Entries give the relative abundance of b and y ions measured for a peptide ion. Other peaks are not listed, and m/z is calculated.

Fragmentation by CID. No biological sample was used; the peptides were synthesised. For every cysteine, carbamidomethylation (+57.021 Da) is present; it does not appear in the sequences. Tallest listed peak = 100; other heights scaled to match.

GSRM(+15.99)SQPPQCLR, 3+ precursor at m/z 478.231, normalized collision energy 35
145.061   1 <b2>
151.085   1 <b3++>
175.119   1 <y1>
224.602   1 <b4++>
224.620   1 <y3++>
288.203   1 <y2>
301.162   4 <b3>
332.148   16 <b6++>
337.176   2 <y5++>
380.674   19 <b7++>
385.703   100 <y6++>
429.200   4 <b8++>
448.197   4 <b4>
448.234   4 <y3>
493.230   1 <b9++>
493.248   1 <y8++>
535.229   1 <b5>
573.245   1 <b10++>
576.292   3 <y4>
629.787   1 <b11++>
644.816   2 <y10++>
663.288   44 <b6>
673.345   17 <y5>
760.341   1 <b7>
770.398   32 <y6>
857.393   1 <b8>
898.456   1 <y7>
985.452   1 <b9>
985.488   1 <y8>

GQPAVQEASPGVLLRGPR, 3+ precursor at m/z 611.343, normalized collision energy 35
175.119   1 <y1>
186.087   3 <b2>
243.151   1 <y4++>
272.172   1 <y2>
283.140   1 <b3>
329.193   1 <y3>
354.177   1 <b4>
356.235   1 <y6++>
453.246   2 <b5>
482.806   1 <y9++>
526.322   1 <y10++>
561.841   2 <y11++>
581.304   1 <b6>
626.362   2 <y12++>
690.391   8 <y13++>
710.347   1 <b7>
711.462   1 <y6>
739.926   5 <y14++>
752.418   4 <b15++>
775.444   2 <y15++>
780.928   1 <b16++>
781.384   1 <b8>
810.531   1 <y7>
823.970   100 <y16++>
829.455   1 <b17++>
867.552   1 <y8>
964.605   1 <y9>
965.469   1 <b10>
1051.637   1 <y10>
1121.559   1 <b12>
1234.643   1 <b13>
1251.717   1 <y12>
1549.881   1 <y15>

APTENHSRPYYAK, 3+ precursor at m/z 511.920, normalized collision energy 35
147.113   1 <y1>
169.097   3 <b2>
218.150   1 <y2>
270.145   1 <b3>
321.168   1 <y5++>
369.164   1 <b7++>
381.213   1 <y3>
399.187   2 <b4>
399.219   2 <y6++>
442.735   4 <y7++>
447.215   5 <b8++>
495.741   1 <b9++>
544.277   1 <y4>
568.286   9 <y9++>
632.807   19 <y10++>
641.329   3 <y5>
650.289   2 <b6>
658.805   3 <b11++>
683.331   100 <y11++>
694.323   17 <b12++>
731.857   22 <y12++>
737.321   1 <b7>
797.430   1 <y6>
884.462   1 <y7>
893.422   1 <b8>
990.475   1 <b9>
1021.521   1 <y8>
1135.564   1 <y9>

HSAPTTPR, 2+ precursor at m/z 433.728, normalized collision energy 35
175.119   15 <y1>
197.098   7 <b4++>
225.098   52 <b2>
272.172   9 <y2>
286.164   15 <y5++>
296.135   30 <b3>
298.145   1 <b6++>
365.198   7 <y7++>
373.219   14 <y3>
393.188   16 <b4>
474.267   10 <y4>
494.236   18 <b5>
571.320   100 <y5>
595.283   7 <b6>
642.357   83 <y6>
692.336   2 <b7>
729.389   77 <y7>

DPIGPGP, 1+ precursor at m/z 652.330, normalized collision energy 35
213.087   1 <b2>
270.145   67 <y3>
326.171   11 <b3>
327.166   100 <y4>
383.193   12 <b4>
440.250   24 <y5>
480.245   6 <b5>
537.267   93 <b6>
537.303   93 <y6>

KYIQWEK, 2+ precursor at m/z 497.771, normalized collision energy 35
147.113   2 <y1>
276.155   3 <y2>
292.166   4 <b2>
295.650   1 <y4++>
352.192   1 <y5++>
360.197   1 <b5++>
405.250   5 <b3>
424.719   1 <b6++>
433.724   2 <y6++>
462.235   9 <y3>
533.308   1 <b4>
590.293   10 <y4>
703.377   40 <y5>
719.388   4 <b5>
848.430   16 <b6>
866.441   100 <y6>

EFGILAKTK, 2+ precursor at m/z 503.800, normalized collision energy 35
147.113   2 <y1>
248.160   10 <y2>
277.118   8 <b2>
280.692   1 <y5++>
334.140   12 <b3>
337.234   1 <y6++>
365.745   7 <y7++>
376.255   13 <y3>
439.279   54 <y8++>
447.224   55 <b4>
447.293   55 <y4>
560.308   100 <b5>
560.377   100 <y5>
631.345   7 <b6>
673.461   8 <y6>
730.482   65 <y7>
759.440   5 <b7>
860.488   20 <b8>
877.551   2 <y8>